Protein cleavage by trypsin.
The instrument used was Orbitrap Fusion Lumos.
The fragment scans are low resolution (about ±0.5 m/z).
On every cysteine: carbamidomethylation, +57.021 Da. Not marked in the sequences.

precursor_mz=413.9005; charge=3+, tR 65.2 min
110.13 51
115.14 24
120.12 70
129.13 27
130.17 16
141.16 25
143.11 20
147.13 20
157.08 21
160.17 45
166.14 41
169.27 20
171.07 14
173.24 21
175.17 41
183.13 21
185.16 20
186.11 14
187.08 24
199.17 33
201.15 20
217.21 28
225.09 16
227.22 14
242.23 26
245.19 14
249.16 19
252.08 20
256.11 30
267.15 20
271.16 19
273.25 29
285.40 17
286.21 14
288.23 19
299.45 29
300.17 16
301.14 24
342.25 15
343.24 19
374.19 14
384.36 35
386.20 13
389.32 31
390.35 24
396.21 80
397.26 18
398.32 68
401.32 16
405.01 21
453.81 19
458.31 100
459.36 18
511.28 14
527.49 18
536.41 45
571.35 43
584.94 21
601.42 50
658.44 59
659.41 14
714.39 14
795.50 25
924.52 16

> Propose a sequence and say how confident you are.
APFEHSLGIIR (very strong)

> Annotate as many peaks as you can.
ion	m/z
immonium H	110.13
immonium F	120.12
a2	141.16
y1-H2O	157.08
y1	175.17
y3^2+	201.15
y2-NH3	271.16
y2	288.23
y7^2+	398.32
y3	401.32
y4	458.31
y4 isotope	459.36
y9^2+	536.41
y5	571.35
y10^2+	584.94
y6	658.44
y6 isotope	659.41
y7	795.50
y8	924.52

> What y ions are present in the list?
y1, y2, y3, y4, y5, y6, y7, y8, y9 and y10.

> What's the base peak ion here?
Peak at m/z 458.31, assigned y4: the last 4 residues (GIIR), charge 1+.